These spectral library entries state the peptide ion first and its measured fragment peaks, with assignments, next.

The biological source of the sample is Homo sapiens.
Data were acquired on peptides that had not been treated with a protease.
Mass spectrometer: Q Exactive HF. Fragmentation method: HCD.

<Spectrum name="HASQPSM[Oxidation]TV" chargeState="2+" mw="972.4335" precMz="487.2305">
<mz_values>755.322 608.281 590.272 532.247 478.264 477.762 469.874 469.344 469.068 459.011 457.069 446.223 441.001 437.217 424.198 422.990 406.186 404.929 393.892 391.896 391.023 386.917 382.920 375.881 373.885 373.013 369.158 368.905 365.023 360.916 355.002 350.895 348.161 347.013 329.003 310.941 299.905 295.640 292.929 284.162 279.025 274.919 261.014 256.908 245.115 226.157 219.136 214.245 209.105 201.125 181.110 173.130 154.088 129.104 118.088 115.088 110.073 102.056 86.098 84.082 84.046 74.061 72.082 70.066</mz_values>
<intensity_values>7 6 16 7 6 5 7 5 14 33 5 15 57 8 39 7 13 17 59 9 11 86 6 19 7 98 7 15 20 7 31 5 10 49 12 12 12 31 74 9 36 25 16 7 7 13 29 15 37 11 9 6 9 100 12 7 37 7 14 70 10 25 26 53</intensity_values>
<label>"b7" "b6" "b6-H2O" "y5-H2O" "" "" "" "" "" "" "" "" "" "" "b4" "" "b4-H2O" "" "" "" "" "" "" "" "" "" "b7-H2O 2+" "" "" "" "" "" "y3-H2O" "" "" "" "" "b6-H2O 2+" "" "" "" "" "" "" "" "" "y2" "" "b2" "y2-H2O" "a2" "" "" "" "y1" "" "immonium H" "" "" "" "immonium Q-NH3" "immonium T" "immonium V" "immonium P"</label>
</Spectrum>
ID confidence: near certain, 99%

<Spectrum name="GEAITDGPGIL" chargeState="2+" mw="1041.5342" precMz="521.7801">
<mz_values>798.370 780.356 726.437 672.360 541.267 513.273 495.259 482.313 456.285 440.217 428.182 412.222 410.169 399.263 371.195 361.028 359.159 346.978 343.200 327.132 326.173 325.190 301.061 299.064 297.194 268.167 258.111 243.136 240.173 217.137 213.364 213.089 212.104 205.120 201.125 201.089 187.073 177.114 173.130 173.094 171.114 167.057 161.097 159.078 157.135 155.083 149.046 143.119 141.067 136.077 133.087 132.103 129.104 120.082 118.087 110.073 102.056 101.072 91.059 89.061 86.098 84.082 84.046 74.061</mz_values>
<intensity_values>4 4 6 3 5 5 4 8 5 3 4 4 4 7 4 3 3 3 5 4 3 7 12 12 9 4 41 4 3 4 10 3 3 5 5 9 36 3 13 6 3 7 4 10 8 7 5 3 6 4 8 40 22 11 4 6 4 3 3 7 100 17 5 3</intensity_values>
<label>"b9" "b9-H2O" "" "y7" "" "" "" "" "y5" "" "" "" "" "y4" "b4" "" "" "" "a4" "internal DGPG" "" "internal GPGI" "" "" "" "internal PGI" "b3" "" "" "" "" "" "internal GPG" "" "" "internal EA" "b2" "" "" "internal EA-CO" "internal GI" "" "" "a2" "" "internal GP" "" "internal GI-CO" "" "" "" "y1" "" "" "" "" "immonium E" "" "" "" "immonium L/I" "" "immonium E-H2O" "immonium T"</label>
</Spectrum>
ID confidence: near certain, 99%

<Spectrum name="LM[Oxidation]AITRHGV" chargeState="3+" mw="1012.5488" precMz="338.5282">
<mz_values>763.428 682.407 569.320 530.334 431.265 418.744 382.214 379.254 377.225 341.706 329.719 321.205 320.162 320.129 304.892 285.136 283.143 282.112 264.102 260.199 241.084 240.162 239.151 228.173 226.120 219.082 214.697 213.089 201.125 197.130 197.119 195.078 191.087 184.135 180.104 176.093 175.109 173.094 169.135 167.083 166.124 159.103 157.135 155.083 141.187 141.092 141.001 132.103 129.104 123.082 122.082 111.045 110.073 104.072 102.056 99.082 86.098 85.066 85.030 84.082 84.046 74.061 72.082</mz_values>
<intensity_values>1 2 5 3 4 3 2 2 2 1 5 3 3 8 1 1 2 5 7 2 2 3 4 2 2 1 1 2 1 1 16 3 2 6 6 1 1 1 1 1 17 6 3 1 1 100 1 1 30 1 3 1 2 1 3 4 27 2 1 9 8 3 24</intensity_values>
<label>"" "y6" "y5" "" "" "" "" "" "y7 2+" "y6 2+" "" "" "" "" "" "" "" "" "" "" "" "" "" "" "" "" "" "" "" "b2-CH4SO" "" "" "" "" "" "" "y2" "" "" "" "" "" "" "" "" "" "" "" "" "" "" "" "immonium H" "" "" "" "immonium L/I" "" "" "" "" "immonium T" "immonium V"</label>
</Spectrum>
ID confidence: near certain, 99%

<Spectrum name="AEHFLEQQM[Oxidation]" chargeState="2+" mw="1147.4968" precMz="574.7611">
<mz_values>983.468 872.433 855.407 837.396 744.372 727.347 699.351 598.304 570.309 527.266 516.729 499.153 485.218 457.223 442.177 435.154 428.207 419.200 416.689 405.147 404.163 398.222 388.121 387.136 380.211 372.689 338.149 324.122 320.138 294.114 285.137 277.088 276.104 267.111 259.077 258.110 257.142 257.126 243.136 240.136 240.100 239.152 222.126 213.714 213.089 212.105 201.088 200.141 195.078 183.151 173.094 166.055 159.093 149.028 132.103 129.104 129.067 120.082 110.073 102.056 101.072 86.098 84.082 84.046</mz_values>
<intensity_values>4 4 12 4 5 25 3 30 10 7 8 8 41 14 3 6 6 3 8 5 6 4 13 3 3 4 55 5 10 14 15 39 24 4 15 5 5 3 7 6 10 3 3 6 29 6 3 3 9 3 6 100 3 9 4 60 6 9 32 11 24 20 40 21</intensity_values>
<label>"b8" "" "b7" "b7-H2O" "" "b6" "a6" "b5" "a5" "internal EHFL" "" "" "b4" "a4" "" "" "b7 2+" "b7-H2O 2+" "" "y3-NH3" "y3-H2O" "internal HFL" "" "" "" "" "b3" "" "b3-H2O" "y2" "internal HF" "y2-NH3" "y2-H2O" "internal EH" "" "internal EQ" "internal HF-CO" "internal QQ" "internal LE" "" "internal EQ-H2O" "" "" "" "" "" "b2" "" "" "" "a2" "y1" "" "" "" "" "" "immonium F" "immonium H" "immonium E" "immonium Q" "immonium L/I" "" "immonium E-H2O"</label>
</Spectrum>
ID confidence: near certain, 99%